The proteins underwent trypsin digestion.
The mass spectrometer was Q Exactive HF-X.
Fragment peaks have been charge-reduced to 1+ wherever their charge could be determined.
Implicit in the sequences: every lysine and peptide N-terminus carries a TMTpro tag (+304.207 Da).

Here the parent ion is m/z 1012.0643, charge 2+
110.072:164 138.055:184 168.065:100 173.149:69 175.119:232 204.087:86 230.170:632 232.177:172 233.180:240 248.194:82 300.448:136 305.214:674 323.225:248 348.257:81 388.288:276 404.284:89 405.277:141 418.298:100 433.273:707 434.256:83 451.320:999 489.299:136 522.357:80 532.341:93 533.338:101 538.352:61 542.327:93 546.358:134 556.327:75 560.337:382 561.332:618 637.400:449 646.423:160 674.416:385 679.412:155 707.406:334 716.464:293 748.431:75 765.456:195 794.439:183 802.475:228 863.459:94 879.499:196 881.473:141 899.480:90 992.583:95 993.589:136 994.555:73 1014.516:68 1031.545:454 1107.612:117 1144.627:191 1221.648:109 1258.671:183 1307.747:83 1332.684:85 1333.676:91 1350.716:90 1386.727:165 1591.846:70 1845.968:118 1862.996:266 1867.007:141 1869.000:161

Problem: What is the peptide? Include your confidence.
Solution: QQIQNDLNQWK (99%)

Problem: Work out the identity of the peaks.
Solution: 451.320 -> y1 +K, 637.400 -> y2 +W, 765.456 -> y3 +Q, 879.499 -> y4 +N, 992.583 -> y5 +L, 1107.612 -> y6 +D, 1221.648 -> y7 +N, 433.273 -> b1 +Q, 561.332 -> b2 +Q, 674.416 -> b3 +I, 802.475 -> b4 +Q, 1031.545 -> b6 +ND, 1144.627 -> b7 +L, 1258.671 -> b8 +N, 1386.727 -> b9 +Q, 748.431 -> y3-17, 1332.684 -> y8-17, 1014.516 -> b6-17, 405.277 -> a1, 533.338 -> a2, 646.423 -> a3, 305.214 -> cleaved tag, 1333.676 -> y8-17 13C

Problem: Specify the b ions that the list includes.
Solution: b1, b2, b3, b4, b6, b7, b8 and b9.

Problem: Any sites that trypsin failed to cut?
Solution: There are none.

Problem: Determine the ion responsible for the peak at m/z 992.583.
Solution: m/z 992.583 is y5: the last 5 residues (LNQWK), charge 1+.

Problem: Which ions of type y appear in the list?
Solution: y1, y2, y3, y4, y5, y6 and y7.